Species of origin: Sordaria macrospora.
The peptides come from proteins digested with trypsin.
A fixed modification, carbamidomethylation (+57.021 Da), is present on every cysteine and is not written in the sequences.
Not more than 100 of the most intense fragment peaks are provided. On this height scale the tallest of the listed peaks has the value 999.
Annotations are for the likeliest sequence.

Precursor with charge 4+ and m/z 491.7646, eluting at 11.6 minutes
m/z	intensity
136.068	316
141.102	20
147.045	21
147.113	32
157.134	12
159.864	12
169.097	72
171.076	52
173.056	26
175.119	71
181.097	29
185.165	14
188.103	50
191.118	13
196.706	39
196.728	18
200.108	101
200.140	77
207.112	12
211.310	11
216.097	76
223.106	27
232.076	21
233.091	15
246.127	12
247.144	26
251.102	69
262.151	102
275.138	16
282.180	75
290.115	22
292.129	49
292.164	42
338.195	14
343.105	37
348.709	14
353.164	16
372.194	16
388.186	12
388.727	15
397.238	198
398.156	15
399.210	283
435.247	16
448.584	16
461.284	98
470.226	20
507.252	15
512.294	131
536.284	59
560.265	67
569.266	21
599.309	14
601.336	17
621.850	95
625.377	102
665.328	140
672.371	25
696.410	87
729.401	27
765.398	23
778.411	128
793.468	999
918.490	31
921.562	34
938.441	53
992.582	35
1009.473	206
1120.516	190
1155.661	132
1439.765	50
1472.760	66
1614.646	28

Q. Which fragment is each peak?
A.
m/z 175.119: y1 +R
m/z 262.151: y2 +S
m/z 399.210: y3 +H
m/z 200.108: y3²⁺
m/z 512.294: y4 +I
m/z 625.377: y5 +L
m/z 696.410: y6 +A
m/z 348.709: y6²⁺
m/z 793.468: y7 +P
m/z 397.238: y7²⁺
m/z 921.562: y8 +K
m/z 461.284: y8²⁺
m/z 992.582: y9 +A
m/z 1155.661: y10 +Y
m/z 621.850: y11²⁺ +S
m/z 672.371: y12²⁺ +T
m/z 448.584: y12³⁺
m/z 729.401: y13²⁺ +N
m/z 292.164: b2 +YK
m/z 507.252: b4 +NT
m/z 388.727: y7-NH3²⁺
m/z 1439.765: y13-H2O
m/z 275.138: b2-NH3
m/z 353.164: b6-NH3²⁺
m/z 141.102: internal-PA-CO
m/z 169.097: internal-PA
m/z 188.103: internal-NT-CO
m/z 200.140: internal-AK
m/z 216.097: internal-NT
m/z 223.106: internal-SY-CO
m/z 233.091: internal-SY-H2O
m/z 251.102: internal-SY
m/z 282.180: internal-PAL

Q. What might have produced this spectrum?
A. YKNTNTSYAKPALIHSR
Estimated probability: 99%
Probably co-isolated: GDYQACIETCKK/3 at m/z 491.56, with y1 147.113, b2 173.056, y4 536.284, y5 665.328, y6 778.411, y7 938.441, y8 1009.473